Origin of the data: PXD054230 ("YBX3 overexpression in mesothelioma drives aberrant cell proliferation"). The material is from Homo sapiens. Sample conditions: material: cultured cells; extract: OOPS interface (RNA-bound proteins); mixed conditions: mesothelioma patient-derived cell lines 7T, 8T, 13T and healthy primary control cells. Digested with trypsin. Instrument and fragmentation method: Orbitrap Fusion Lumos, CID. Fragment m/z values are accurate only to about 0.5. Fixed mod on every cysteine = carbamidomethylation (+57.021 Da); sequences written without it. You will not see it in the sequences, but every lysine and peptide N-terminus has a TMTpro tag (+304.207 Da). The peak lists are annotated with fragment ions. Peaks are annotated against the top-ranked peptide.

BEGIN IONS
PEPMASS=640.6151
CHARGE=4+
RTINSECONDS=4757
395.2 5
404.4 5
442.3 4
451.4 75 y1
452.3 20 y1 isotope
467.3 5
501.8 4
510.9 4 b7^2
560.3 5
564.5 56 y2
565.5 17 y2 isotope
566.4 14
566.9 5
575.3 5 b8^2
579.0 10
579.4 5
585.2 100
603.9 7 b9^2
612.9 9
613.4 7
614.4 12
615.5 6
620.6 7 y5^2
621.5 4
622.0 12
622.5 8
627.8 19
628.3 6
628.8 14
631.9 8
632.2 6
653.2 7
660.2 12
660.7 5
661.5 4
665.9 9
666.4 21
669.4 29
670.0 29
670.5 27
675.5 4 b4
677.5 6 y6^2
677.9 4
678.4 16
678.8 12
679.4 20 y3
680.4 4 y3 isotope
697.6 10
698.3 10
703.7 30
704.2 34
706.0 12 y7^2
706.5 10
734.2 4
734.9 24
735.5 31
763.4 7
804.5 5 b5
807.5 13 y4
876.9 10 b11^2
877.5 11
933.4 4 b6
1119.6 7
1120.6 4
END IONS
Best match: VASLEESEGNKQDLK - 99%
Mods: only the fixed ones
Theoretical neutral mass: 2558.4373 Da
Backbone bonds with an ion: 11 of 14
Protein's organism: Homo sapiens